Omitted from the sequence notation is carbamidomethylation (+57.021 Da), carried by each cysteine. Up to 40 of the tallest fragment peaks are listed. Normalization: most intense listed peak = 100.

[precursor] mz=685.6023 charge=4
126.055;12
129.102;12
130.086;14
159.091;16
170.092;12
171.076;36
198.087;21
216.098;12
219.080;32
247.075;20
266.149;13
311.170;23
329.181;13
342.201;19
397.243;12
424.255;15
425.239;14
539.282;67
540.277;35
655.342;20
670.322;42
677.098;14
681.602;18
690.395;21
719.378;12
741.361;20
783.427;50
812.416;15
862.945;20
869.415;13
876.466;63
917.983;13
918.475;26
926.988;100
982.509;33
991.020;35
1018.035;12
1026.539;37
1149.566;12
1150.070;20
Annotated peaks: 129.102 = y1-H2O; 130.086 = y1-NH3; 159.091 = immonium W; 198.087 = b2-H2O; 216.098 = b2; 219.080 = int(DM-CO); 247.075 = int(DM); 311.170 = b3-H2O; 329.181 = b3; 342.201 = int(LLD); 424.255 = b4-H2O; 425.239 = b4-NH3; 539.282 = b5-H2O; 670.322 = b6-H2O; 690.395 = y11 2+; 741.361 = b7-H2O; 783.427 = y13 2+; 869.415 = b8-H2O; 876.466 = y14 2+; 917.983 = y15-H2O 2+; 918.475 = y15-NH3 2+; 926.988 = y15 2+; 982.509 = y16-NH3 2+; 991.020 = y16 2+; 1026.539 = y17 2+; 1149.566 = y19 2+; 1150.070 = y19 2+ iso1
Best match: QSLLDMAQTWGEFRVVERTITMK (probable, 90%)
Mods: none | Matched intensity: 77% | Cleavages seen: 9 of 22 | Protein match: Branched-chain-amino-acid aminotransferase, mitochondrial (BCAT2, O15382) | Position in protein: 299-321 | Neutral mass: 2738.380 Da

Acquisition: The sample material stems from Homo sapiens. Digestion of the proteins employed trypsin. Peptide fragmentation: HCD.